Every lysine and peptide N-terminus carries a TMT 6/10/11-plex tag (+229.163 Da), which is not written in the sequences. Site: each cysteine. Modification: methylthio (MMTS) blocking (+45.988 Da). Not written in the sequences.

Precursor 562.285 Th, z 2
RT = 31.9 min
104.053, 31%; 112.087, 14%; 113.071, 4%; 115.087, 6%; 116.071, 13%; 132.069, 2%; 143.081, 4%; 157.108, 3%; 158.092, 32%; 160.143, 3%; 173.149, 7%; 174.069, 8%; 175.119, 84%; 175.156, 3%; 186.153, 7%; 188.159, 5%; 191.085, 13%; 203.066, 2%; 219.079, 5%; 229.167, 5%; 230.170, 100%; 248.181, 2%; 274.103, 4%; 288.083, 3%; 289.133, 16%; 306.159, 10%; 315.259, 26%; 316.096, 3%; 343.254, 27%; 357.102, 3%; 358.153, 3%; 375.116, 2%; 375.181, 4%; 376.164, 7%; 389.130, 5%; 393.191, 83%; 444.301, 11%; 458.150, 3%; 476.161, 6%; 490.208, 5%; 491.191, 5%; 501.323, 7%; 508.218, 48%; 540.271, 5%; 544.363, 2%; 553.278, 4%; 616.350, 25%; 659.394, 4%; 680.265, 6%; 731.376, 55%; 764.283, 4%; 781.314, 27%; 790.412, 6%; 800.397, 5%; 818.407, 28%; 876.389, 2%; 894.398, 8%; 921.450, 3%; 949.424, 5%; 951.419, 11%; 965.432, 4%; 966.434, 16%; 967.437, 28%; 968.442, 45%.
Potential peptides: {"ITGDDSMR": 0.99}
Mods: only the fixed ones | Chemical formula: C42[13C]4H79N12[15N]O17S | Calculated monoisotopic mass: 1122.5542 Da | Backbone bonds with an ion: 7 of 7 | Measured neutral mass: 1122.555 Da
Assigned peaks: 104.053 = M immonium, 112.087 = R-NH3 immonium, 157.108 = y1-H2O, 158.092 = y1-NH3, 175.119 = y1, 191.085 = int SM-CO, 203.066 = int DS, 219.079 = int SM, 230.170 = intact tag, 274.103 = int TGD, 288.083 = int GDD, 289.133 = y2-NH3, 306.159 = y2, 315.259 = a1, 343.254 = b1, 375.116 = int GDDS, 375.181 = y3-H2O, 376.164 = y3-NH3, 389.130 = int TGDD, 393.191 = y3, 444.301 = b2, 490.208 = y4-H2O, 491.191 = y4-NH3, 501.323 = b3, 508.218 = y4, 553.278 = precursor-H2O++, 616.350 = b4, 680.265 = y6, 731.376 = b5, 764.283 = y7-NH3, 781.314 = y7, 790.412 = a6, 800.397 = b6-H2O, 818.407 = b6

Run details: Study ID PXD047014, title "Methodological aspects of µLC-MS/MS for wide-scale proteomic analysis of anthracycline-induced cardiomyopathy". In terms of species, the sample is from Oryctolagus cuniculus. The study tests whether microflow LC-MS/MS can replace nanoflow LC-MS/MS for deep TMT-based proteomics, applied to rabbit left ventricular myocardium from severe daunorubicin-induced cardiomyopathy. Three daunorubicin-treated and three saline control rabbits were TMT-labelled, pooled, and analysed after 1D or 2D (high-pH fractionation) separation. Sample details: strain: New Zealand White; material: left ventricular myocardium; tmt channels: daunorubicin-treated and saline control, 3 animals each. Digest: trypsin. Instrument used: Q Exactive. Fragmentation used: HCD.